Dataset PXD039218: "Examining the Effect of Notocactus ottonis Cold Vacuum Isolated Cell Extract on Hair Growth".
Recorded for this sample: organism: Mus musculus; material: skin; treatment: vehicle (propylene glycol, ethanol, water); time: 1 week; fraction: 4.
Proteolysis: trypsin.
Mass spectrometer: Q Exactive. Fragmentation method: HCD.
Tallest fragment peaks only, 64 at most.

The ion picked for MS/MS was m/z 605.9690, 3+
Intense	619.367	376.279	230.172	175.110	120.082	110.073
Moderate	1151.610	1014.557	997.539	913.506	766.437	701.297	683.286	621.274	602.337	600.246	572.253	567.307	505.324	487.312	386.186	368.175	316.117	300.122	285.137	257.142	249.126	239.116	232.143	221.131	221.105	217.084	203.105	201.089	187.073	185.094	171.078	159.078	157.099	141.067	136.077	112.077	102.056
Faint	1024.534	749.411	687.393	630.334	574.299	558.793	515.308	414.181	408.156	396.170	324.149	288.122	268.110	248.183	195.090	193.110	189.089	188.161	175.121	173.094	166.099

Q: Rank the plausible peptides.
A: TTDAEFHTFFNEK[TMT6plex] (99%)

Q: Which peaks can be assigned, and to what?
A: 110.073 -> H immonium; 120.082 -> F immonium; 175.110 -> a2+; 230.172 -> tag ion; 376.279 -> y1+; 619.367 -> y3+; 913.506 -> y5+; 766.437 -> y4+; 1014.557 -> y6+; 505.324 -> y2+; 285.137 -> int. FH; 203.105 -> b2+; 185.094 -> b2-H2O+; 239.116 -> int. HT; 159.078 -> int. DA-CO; 187.073 -> int. DA; 567.307 -> y7-H2O++; 316.117 -> int. DAE; 217.084 -> int. TD; 102.056 -> E immonium; 300.122 -> b3-H2O+; 221.105 -> int. HT-H2O; 201.089 -> int. AE; 386.186 -> int. FHT; 602.337 -> y3-NH3+; 257.142 -> int. FH-CO; 249.126 -> int. TF; 368.175 -> int. FHT-H2O; 487.312 -> y2-H2O+; 221.131 -> int. TF-CO; 1151.610 -> y7+; 414.181 -> int. EFH; 288.122 -> int. TDA; 396.170 -> int. EFH-H2O; 189.089 -> int. TD-CO; 173.094 -> int. AE-CO; 749.411 -> y4-NH3+

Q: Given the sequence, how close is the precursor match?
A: The calculated m/z is 605.9632, so the error is +9.5 ppm.

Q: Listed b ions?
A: b2.